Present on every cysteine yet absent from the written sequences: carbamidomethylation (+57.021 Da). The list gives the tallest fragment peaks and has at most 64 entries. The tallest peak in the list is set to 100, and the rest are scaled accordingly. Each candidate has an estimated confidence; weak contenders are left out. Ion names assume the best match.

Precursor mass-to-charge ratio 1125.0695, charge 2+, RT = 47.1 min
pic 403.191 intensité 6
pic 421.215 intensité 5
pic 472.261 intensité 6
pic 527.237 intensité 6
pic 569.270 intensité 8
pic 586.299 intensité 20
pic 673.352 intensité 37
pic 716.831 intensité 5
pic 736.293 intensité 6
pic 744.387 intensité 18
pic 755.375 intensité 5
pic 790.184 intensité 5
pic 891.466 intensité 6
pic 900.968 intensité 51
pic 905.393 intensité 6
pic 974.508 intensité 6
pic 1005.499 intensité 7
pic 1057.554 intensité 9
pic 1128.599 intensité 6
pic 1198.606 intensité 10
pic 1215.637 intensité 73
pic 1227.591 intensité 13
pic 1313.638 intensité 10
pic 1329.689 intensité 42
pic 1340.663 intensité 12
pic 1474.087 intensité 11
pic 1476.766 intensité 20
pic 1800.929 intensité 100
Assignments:
* 586.30 = internal PGGIFN
* 673.35 = y6
* 744.39 = y7
* 755.38 = b8-H2O
* 891.47 = y8
* 900.97 = y17²⁺
* 1005.50 = y9
* 1198.61 = y11-NH3
* 1215.64 = y11
* 1329.69 = y12
* 1340.66 = b13-H2O
* 1800.93 = y17
Suggested sequence: EVGYPGGIFNPLNFAPTQEAK
Confidence: 0.90
Chemical formula: C104H153N25O31 | Calculated mass: 2248.1164 Da | Share of listed intensity explained: 75% | Cleavages seen: 7 of 20 | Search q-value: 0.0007 | Measured neutral mass: 2248.124 Da | Peptide ends: one end was not made by the enzyme

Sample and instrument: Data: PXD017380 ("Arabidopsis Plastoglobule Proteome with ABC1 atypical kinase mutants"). Sample: Arabidopsis thaliana. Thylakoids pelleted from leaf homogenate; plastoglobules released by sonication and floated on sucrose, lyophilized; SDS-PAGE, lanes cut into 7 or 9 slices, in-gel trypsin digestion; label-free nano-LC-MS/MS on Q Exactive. Experimental condition: strain: Col-0; time: 2.5 weeks growth; medium: soil, 16 hour photoperiod. Cleavage enzyme: trypsin. MS/MS acquired on Q Exactive.